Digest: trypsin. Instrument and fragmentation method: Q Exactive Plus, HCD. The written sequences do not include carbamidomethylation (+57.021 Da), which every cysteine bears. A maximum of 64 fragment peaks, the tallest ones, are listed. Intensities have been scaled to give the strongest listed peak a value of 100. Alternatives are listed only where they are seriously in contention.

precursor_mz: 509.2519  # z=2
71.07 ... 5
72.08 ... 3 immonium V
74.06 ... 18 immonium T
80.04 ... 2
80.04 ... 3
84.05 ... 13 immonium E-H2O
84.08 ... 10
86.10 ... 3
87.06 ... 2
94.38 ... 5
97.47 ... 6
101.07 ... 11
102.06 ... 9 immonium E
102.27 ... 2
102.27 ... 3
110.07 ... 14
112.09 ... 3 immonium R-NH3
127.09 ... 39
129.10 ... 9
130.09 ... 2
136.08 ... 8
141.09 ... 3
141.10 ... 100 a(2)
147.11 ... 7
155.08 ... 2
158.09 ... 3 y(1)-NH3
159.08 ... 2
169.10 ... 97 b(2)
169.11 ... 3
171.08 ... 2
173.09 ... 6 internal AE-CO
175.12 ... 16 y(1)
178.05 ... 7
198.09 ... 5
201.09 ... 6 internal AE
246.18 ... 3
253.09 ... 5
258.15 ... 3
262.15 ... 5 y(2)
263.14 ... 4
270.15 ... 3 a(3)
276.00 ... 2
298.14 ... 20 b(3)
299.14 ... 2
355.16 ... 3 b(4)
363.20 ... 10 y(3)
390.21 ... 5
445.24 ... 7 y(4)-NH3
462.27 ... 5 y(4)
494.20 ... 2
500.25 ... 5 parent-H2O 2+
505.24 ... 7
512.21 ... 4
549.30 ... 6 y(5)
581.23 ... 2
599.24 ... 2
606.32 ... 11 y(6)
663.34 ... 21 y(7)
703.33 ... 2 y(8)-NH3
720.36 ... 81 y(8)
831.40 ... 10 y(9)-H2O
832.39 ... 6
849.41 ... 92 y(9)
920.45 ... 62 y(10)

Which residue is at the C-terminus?
Arginine, R.

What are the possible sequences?
#1 PAEGGGSVTSR (0.99)

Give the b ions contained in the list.
b2, b3 and b4.

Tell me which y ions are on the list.
y1, y2, y3, y4, y5, y6, y7, y8, y9 and y10.

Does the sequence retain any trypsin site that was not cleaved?
Count: 0.

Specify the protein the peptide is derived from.
Glutamate decarboxylase 2 (Gad2, P48320), residues 55 to 65.